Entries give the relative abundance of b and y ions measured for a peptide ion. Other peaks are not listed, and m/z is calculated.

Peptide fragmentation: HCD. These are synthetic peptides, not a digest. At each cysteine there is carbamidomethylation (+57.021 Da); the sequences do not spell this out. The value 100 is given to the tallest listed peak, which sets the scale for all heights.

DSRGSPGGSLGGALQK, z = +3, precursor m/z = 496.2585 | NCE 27
BEGIN PEAKS
573.336 100 <y6+>
801.349 42 <b9+>
401.178 15 <b9++>
516.314 14 <y5+>
714.317 13 <b8+>
686.420 12 <y7+>
503.221 9 <b5+>
343.713 8 <y7++>
657.295 7 <b7+>
357.662 5 <b8++>
275.171 4 <y2+>
457.720 4 <b10++>
147.113 3 <y1+>
329.151 3 <b7++>
388.255 3 <y3+>
486.231 3 <b11++>
492.777 3 <y11++>
300.640 2 <b6++>
459.293 2 <y4+>
514.741 2 <b12++>
773.452 2 <y8+>
887.495 2 <y10+>
830.473 1 <y9+>
END PEAKS

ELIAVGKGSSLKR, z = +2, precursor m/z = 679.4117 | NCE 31
BEGIN PEAKS
832.500 100 <y8+>
243.134 45 <b2+>
1002.605 45 <y10+>
647.383 42 <y6+>
558.348 41 <y11++>
931.568 39 <y9+>
501.806 36 <y10++>
427.255 32 <b4+>
356.218 31 <b3+>
175.119 18 <y1+>
775.478 15 <y7+>
466.288 14 <y9++>
1115.690 12 <y11+>
614.890 9 <y12++>
416.754 8 <y8++>
526.324 7 <b5+>
590.362 5 <y5+>
428.250 4 <b9++>
1183.704 3 <b12+>
303.214 2 <y2+>
388.243 2 <y7++>
503.330 2 <y4+>
583.345 1 <b6+>
END PEAKS

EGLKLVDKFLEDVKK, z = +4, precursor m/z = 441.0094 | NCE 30
BEGIN PEAKS
187.642 100 <y3++>
275.208 31 <y2+>
561.314 19 <y9++>
147.113 18 <y1+>
489.303 16 <y4+>
618.346 16 <y5+>
374.276 12 <y3+>
439.753 11 <y7++>
731.430 11 <y6+>
878.498 8 <y7+>
245.155 7 <y4++>
503.800 7 <y8++>
366.219 6 <y6++>
610.848 6 <y10++>
336.203 5 <y8+++>
487.961 4 <y12+++>
544.663 4 <y14+++>
667.390 4 <y11++>
374.545 3 <y9+++>
538.975 3 <b14+++>
293.504 2 <y7+++>
407.568 2 <y10+++>
445.262 2 <y11+++>
541.334 2 <b5+>
694.377 2 <b12++>
187.071 1 <b2+>
428.250 1 <b4+>
END PEAKS

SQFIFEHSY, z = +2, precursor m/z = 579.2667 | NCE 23
BEGIN PEAKS
942.436 100 <y7+>
216.098 76 <b2+>
682.283 39 <y5+>
795.367 34 <y6+>
363.166 29 <b3+>
476.250 10 <b4+>
535.215 7 <y4+>
406.172 6 <y3+>
182.081 3 <y1+>
471.721 3 <y7++>
269.113 2 <y2+>
488.730 2 <b8++>
535.751 2 <y8++>
623.319 2 <b5+>
889.420 2 <b7+>
976.452 2 <b8+>
END PEAKS

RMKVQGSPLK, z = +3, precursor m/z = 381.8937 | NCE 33
BEGIN PEAKS
147.113 100 <y1+>
416.244 69 <b3+>
288.149 56 <b2+>
357.250 55 <y3+>
394.216 49 <b7++>
442.742 41 <b8++>
787.424 33 <b7+>
501.303 32 <y5+>
515.312 17 <b4+>
258.160 16 <b4++>
260.197 16 <y2+>
643.371 16 <b5+>
499.284 15 <b9++>
700.392 13 <b6+>
629.362 12 <y6+>
444.282 9 <y4+>
350.700 5 <b6++>
322.189 4 <b5++>
728.430 4 <y7+>
179.128 2 <y3++>
END PEAKS

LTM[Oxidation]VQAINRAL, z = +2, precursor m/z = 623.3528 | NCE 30
BEGIN PEAKS
785.463 100 <y7+>
657.404 80 <y6+>
884.531 68 <y8+>
473.283 44 <y4+>
586.367 42 <y5+>
362.174 37 <b3+>
1031.567 21 <y9+>
132.102 15 <y1+>
215.139 15 <b2+>
461.243 15 <b4+>
516.287 13 <y9++>
359.240 10 <y3+>
566.811 10 <y10++>
203.139 9 <y2+>
522.287 8 <b9++>
660.339 8 <b6+>
589.301 5 <b5+>
557.805 4 <b10++>
1132.614 4 <y10+>
773.423 3 <b7+>
393.235 2 <y7++>
442.769 2 <y8++>
END PEAKS

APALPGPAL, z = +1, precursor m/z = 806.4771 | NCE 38
BEGIN PEAKS
169.097 100 <b2+>
454.266 92 <y5+>
300.192 91 <y3+>
240.134 82 <b3+>
357.213 45 <y4+>
353.218 11 <b4+>
203.139 8 <y2+>
567.350 6 <y6+>
507.293 2 <b6+>
END PEAKS

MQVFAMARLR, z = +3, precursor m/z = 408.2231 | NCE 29
BEGIN PEAKS
482.281 100 <y8++>
546.311 51 <y9++>
432.747 44 <y7++>
260.106 15 <b2+>
175.119 11 <y1+>
359.213 10 <y6++>
717.419 7 <y6+>
864.487 5 <y7+>
646.382 4 <y5+>
323.694 3 <y5++>
515.341 3 <y4+>
END PEAKS